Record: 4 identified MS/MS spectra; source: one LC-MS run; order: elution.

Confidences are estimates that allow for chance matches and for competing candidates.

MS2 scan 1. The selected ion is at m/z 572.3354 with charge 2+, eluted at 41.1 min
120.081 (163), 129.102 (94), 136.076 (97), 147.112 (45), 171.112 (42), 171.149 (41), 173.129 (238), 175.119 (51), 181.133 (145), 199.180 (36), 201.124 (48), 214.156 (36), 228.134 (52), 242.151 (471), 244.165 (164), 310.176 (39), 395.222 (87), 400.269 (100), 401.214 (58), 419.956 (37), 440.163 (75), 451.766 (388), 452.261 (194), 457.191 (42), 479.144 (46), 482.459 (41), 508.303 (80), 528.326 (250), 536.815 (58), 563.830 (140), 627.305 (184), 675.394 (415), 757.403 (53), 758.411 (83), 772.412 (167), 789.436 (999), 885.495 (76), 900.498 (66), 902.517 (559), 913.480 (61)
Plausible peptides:
#1 AGIINFQRPK: 99%
Modified residues: none
Theoretical neutral mass: 1142.6560 Da
Identified fragments:
120.081 163 Imm-F
129.102 94 y1-18
136.076 97 none
147.112 45 y1
171.112 42 internal-GI
171.149 41 none
173.129 238 none
175.119 51 none
181.133 145 none
199.180 36 none
201.124 48 none
214.156 36 a3
228.134 52 internal-IN
242.151 471 b3
244.165 164 y2
310.176 39 none
395.222 87 y6^2+
400.269 100 y3
401.214 58 none
419.956 37 none
440.163 75 none
451.766 388 y7^2+
452.261 194 none
457.191 42 none
479.144 46 none
482.459 41 none
508.303 80 y8^2+
528.326 250 y4
536.815 58 y9^2+
563.830 140 precursor-17^2+
627.305 184 none
675.394 415 y5
757.403 53 none
758.411 83 none
772.412 167 y6-17
789.436 999 y6
885.495 76 y7-17
900.498 66 b8
902.517 559 y7
913.480 61 none

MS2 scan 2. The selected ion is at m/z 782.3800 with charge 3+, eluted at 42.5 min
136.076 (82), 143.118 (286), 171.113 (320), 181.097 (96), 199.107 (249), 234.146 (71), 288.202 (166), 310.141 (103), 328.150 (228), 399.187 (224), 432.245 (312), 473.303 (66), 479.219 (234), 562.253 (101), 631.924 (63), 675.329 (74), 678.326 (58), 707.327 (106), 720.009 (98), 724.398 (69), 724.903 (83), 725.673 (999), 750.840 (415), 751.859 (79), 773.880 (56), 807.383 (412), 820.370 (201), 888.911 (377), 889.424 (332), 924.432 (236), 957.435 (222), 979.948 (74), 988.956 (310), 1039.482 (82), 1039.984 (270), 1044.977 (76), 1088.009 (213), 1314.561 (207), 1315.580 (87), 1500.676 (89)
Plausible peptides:
#1 GLPTEAYISVEEVHDDGTPTSK: 99%
Modified residues: none
Theoretical neutral mass: 2344.1071 Da
Identified fragments:
136.076 82 Imm-Y
143.118 286 a2
171.113 320 b2
181.097 96 internal-PT-18
199.107 249 internal-PT
234.146 71 y2
288.202 166 none
310.141 103 internal-PTE-18
328.150 228 internal-PTE
399.187 224 internal-PTEA
432.245 312 y4
473.303 66 none
479.219 234 y9^2+
562.253 101 internal-PTEAY
631.924 63 none
675.329 74 internal-PTEAYI
678.326 58 none
707.327 106 y13^2+
720.009 98 none
724.398 69 none
724.903 83 none
725.673 999 y20^3+
750.840 415 y14^2+
751.859 79 none
773.880 56 none
807.383 412 y15^2+
820.370 201 y8
888.911 377 y16^2+
889.424 332 none
924.432 236 y17^2+
957.435 222 y9
979.948 74 y18-18^2+
988.956 310 y18^2+
1039.482 82 y19^2+
1039.984 270 none
1044.977 76 none
1088.009 213 y20^2+
1314.561 207 y12
1315.580 87 none
1500.676 89 y14

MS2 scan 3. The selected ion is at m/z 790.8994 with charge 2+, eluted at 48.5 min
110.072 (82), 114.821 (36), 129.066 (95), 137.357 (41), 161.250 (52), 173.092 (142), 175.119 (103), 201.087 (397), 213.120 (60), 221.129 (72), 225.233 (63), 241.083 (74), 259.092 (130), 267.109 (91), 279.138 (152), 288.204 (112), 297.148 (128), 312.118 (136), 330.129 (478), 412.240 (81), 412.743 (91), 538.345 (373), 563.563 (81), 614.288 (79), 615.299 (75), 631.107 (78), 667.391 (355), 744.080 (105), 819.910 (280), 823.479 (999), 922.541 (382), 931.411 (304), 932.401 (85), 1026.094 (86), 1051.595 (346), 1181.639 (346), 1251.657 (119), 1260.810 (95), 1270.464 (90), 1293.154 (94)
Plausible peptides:
#1 AEEAEEVGVEHLLR: 99%
Modified residues: none
Theoretical neutral mass: 1579.7842 Da
Identified fragments:
110.072 82 Imm-H
114.821 36 none
129.066 95 none
137.357 41 none
161.250 52 none
173.092 142 a2
175.119 103 y1
201.087 397 b2
213.120 60 none
221.129 72 none
225.233 63 none
241.083 74 internal-EE-18
259.092 130 internal-EE
267.109 91 internal-EH
279.138 152 none
288.204 112 y2
297.148 128 none
312.118 136 b3-18
330.129 478 b3
412.240 81 y7^2+
412.743 91 none
538.345 373 y4
563.563 81 none
614.288 79 none
615.299 75 none
631.107 78 none
667.391 355 y5
744.080 105 none
819.910 280 none
823.479 999 y7
922.541 382 y8
931.411 304 none
932.401 85 none
1026.094 86 none
1051.595 346 y9
1181.639 346 none
1251.657 119 y11
1260.810 95 none
1270.464 90 none
1293.154 94 none

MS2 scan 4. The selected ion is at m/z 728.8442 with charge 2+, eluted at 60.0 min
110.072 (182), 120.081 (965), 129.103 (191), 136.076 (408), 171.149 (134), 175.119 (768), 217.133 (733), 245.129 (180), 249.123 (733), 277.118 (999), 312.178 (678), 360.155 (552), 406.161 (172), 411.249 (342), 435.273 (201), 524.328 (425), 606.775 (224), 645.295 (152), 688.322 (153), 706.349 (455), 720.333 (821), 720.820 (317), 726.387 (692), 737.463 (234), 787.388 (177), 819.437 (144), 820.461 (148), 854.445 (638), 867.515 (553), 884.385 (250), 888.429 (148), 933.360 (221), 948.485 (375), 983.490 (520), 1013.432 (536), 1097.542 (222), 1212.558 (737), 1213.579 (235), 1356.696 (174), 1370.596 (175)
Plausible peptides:
#1 PFDNEQSDLVHR: 99%
Modified residues: none
Theoretical neutral mass: 1455.6743 Da
Identified fragments:
110.072 182 Imm-H
120.081 965 Imm-F
129.103 191 none
136.076 408 none
171.149 134 none
175.119 768 y1
217.133 733 a2
245.129 180 b2
249.123 733 none
277.118 999 none
312.178 678 y2
360.155 552 b3
406.161 172 none
411.249 342 y3
435.273 201 none
524.328 425 y4
606.775 224 none
645.295 152 none
688.322 153 none
706.349 455 none
720.333 821 precursor-17^2+
720.820 317 none
726.387 692 y6
737.463 234 none
787.388 177 none
819.437 144 none
820.461 148 none
854.445 638 y7
867.515 553 none
884.385 250 none
888.429 148 none
933.360 221 b8
948.485 375 none
983.490 520 y8
1013.432 536 none
1097.542 222 y9
1212.558 737 y10
1213.579 235 none
1356.696 174 none
1370.596 175 none

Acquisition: The material is from Homo sapiens. Fragmentation mode: HCD.